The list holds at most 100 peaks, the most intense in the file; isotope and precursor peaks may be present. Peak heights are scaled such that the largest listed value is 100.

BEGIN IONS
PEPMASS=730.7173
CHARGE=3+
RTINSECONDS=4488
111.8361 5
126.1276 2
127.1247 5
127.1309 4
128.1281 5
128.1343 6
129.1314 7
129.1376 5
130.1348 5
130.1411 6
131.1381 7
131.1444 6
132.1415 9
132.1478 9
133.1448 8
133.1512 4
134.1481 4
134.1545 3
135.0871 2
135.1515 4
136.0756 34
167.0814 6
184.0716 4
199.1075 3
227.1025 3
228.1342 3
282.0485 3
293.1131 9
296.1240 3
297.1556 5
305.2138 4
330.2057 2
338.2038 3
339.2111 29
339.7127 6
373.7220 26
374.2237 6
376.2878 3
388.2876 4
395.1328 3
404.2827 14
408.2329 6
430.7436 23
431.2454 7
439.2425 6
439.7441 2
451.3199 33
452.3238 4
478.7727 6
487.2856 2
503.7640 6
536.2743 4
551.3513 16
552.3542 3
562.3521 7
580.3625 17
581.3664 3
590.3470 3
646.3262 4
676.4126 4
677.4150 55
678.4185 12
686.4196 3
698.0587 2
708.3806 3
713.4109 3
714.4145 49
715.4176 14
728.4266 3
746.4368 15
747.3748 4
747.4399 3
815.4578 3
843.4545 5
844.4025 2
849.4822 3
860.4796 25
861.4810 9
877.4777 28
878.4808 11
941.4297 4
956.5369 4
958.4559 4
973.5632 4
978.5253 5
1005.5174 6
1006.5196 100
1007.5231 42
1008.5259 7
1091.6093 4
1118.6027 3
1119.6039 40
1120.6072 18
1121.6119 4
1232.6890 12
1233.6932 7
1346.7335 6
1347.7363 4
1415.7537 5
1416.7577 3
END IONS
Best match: (+304.21)-VFYYEILNS(+79.97)PEK(+304.21)
Match probability: 0.99
Other possibilities: none found
Theoretical neutral mass: 2189.1307 Da
Precursor mass error: -0.3 ppm
Intensity explained: 89%
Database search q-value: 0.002
Precursor neutral mass: 2189.130 Da
Termini: one end was not made by the enzyme
Order not fixed by the main ion series: none
Matched peaks: 126.1276: reporter, 127.1247: reporter, 127.1309: reporter, 128.1281: reporter, 128.1343: reporter, 129.1314: reporter, 129.1376: reporter, 130.1348: reporter, 130.1411: reporter, 131.1381: reporter, 131.1444: reporter, 132.1415: reporter, 132.1478: reporter, 133.1448: reporter, 133.1512: reporter, 134.1481: reporter, 134.1545: reporter, 135.1515: reporter, 136.0756: Imm-Y, 199.1075: int. PE-CO, 227.1025: int. PE, 228.1342: int. LN, 282.0485: int. NS(+79.97), 293.1131: int. YE, 305.2138: cleaved tag, 330.2057: y3-H2O++, 339.2111: y3++, 339.7127: y3++ isotope, 373.7220: y4-H3PO4++, 374.2237: y4-H3PO4++ isotope, 376.2878: a1, 395.1328: int. LNS(+79.97), 404.2827: b1, 430.7436: y5-H3PO4++, 431.2454: y5-H3PO4++ isotope, 451.3199: y1, 452.3238: y1 isotope, 487.2856: y6-H3PO4++, 536.2743: y6++, 551.3513: b2, 552.3542: b2 isotope, 562.3521: y2-H2O, 580.3625: y2, 581.3664: y2 isotope, 677.4150: y3, 678.4185: y3 isotope, 686.4196: a3, 698.0587: precursor-H3PO4+++, 714.4145: b3, 715.4176: b3 isotope, 746.4368: y4-H3PO4, 747.4399: y4-H3PO4 isotope, 849.4822: a4, 860.4796: y5-H3PO4, 861.4810: y5-H3PO4 isotope, 877.4777: b4, 878.4808: b4 isotope, 941.4297: y5-NH3, 958.4559: y5, 973.5632: y6-H3PO4, 978.5253: a5, 1006.5196: b5, 1007.5231: b5 isotope, 1008.5259: b5 2nd isotope, 1091.6093: a6, 1119.6039: b6, 1120.6072: b6 isotope, 1121.6119: b6 2nd isotope, 1232.6890: b7, 1233.6932: b7 isotope, 1346.7335: b8, 1347.7363: b8 isotope, 1415.7537: b9-H3PO4, 1416.7577: b9-H3PO4 isotope

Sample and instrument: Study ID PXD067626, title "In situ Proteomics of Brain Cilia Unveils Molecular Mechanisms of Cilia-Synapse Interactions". The sample was obtained from Mus musculus. Recorded for this sample: extract: streptavidin-enriched biotinylated proteins. Enzyme used for proteolysis: trypsin. Fragment ions were generated by HCD.